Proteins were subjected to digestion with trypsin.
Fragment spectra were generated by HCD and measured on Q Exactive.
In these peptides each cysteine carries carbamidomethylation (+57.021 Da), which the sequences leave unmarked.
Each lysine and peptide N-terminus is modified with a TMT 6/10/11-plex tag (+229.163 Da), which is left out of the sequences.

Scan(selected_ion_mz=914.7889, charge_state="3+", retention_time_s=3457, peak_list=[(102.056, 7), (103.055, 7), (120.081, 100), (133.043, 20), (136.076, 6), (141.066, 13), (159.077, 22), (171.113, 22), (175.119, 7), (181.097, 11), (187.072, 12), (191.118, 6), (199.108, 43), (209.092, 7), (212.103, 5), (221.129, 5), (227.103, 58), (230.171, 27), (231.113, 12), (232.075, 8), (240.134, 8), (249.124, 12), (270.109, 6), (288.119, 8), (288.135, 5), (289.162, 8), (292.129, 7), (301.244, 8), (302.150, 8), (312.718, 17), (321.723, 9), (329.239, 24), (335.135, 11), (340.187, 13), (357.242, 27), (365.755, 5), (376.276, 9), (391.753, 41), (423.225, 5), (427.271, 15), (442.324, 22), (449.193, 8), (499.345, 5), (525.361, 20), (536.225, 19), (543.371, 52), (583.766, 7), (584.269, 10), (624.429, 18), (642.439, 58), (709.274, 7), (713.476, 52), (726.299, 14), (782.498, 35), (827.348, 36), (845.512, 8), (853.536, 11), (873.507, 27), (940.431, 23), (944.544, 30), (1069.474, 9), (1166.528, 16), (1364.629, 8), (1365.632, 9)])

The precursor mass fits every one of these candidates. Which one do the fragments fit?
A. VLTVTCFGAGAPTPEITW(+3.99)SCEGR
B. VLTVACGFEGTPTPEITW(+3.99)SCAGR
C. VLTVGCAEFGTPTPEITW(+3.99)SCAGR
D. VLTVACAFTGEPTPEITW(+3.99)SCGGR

D fits best.

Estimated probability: 0.90
Peak annotations:
imm. F	120.081
b4	642.439
int EP	227.103
b5	713.476
b3	543.371
int PT	199.108
y7	827.348
b7	944.544
intact tag	230.171
b6	873.507
b1	329.239
y8	940.431
int VA	171.113
int TG	159.077
b2	442.324
b3-H2O	525.361
imm. C(cam)	133.043
y5	536.225
b4-H2O	624.429
y10	1166.528
y6	726.299
int TG-H2O	141.066
int PEI	340.187
int FT-H2O	231.113
int GE	187.072
int FT	249.124
int PT-H2O	181.097
y12 13C	1365.632
y9	1069.474
y4	449.193
int TGE	288.119
a6	845.512
y12	1364.629
y3	289.162
a1	301.244
int AC	232.075
y1	175.119
int EP-H2O	209.092
y6-NH3	709.274
imm. E	102.056
int TW(+3.99)	292.129
y10++	583.766
int TGE-H2O	270.109
int FT-CO	221.129